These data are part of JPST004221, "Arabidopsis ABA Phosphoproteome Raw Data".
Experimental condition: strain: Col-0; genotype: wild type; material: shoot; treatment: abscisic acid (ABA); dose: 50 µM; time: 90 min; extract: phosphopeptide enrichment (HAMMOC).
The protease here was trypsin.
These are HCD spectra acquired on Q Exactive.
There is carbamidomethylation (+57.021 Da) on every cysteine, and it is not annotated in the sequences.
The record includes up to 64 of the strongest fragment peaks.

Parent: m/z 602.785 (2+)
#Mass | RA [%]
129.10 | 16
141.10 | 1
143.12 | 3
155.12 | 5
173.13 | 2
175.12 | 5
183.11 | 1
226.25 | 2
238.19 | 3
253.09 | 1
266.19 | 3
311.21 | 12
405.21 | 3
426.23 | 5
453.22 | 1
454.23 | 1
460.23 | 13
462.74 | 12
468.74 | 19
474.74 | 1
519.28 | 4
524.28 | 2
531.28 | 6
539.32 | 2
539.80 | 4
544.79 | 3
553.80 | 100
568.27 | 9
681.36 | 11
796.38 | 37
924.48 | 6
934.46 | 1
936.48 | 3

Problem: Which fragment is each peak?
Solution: 175.12 y1 +R; 405.21 y3 +TE; 568.27 y4 +Y; 681.36 y5 +L; 796.38 y6 +D; 924.48 y7 +K; 462.74 y7++; 519.28 y8++ +I; 454.23 y7-NH3++; 183.11 b2-H3PO4; 311.21 b3-H3PO4; 426.23 b4-H3PO4; 539.32 b5-H3PO4; 253.09 a2; 553.80 prec-H3PO4++

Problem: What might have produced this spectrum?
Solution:
1. S[Phospho]IKDLYTER, probability 99%

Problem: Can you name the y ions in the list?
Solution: y1, y3, y4, y5, y6, y7 and y8.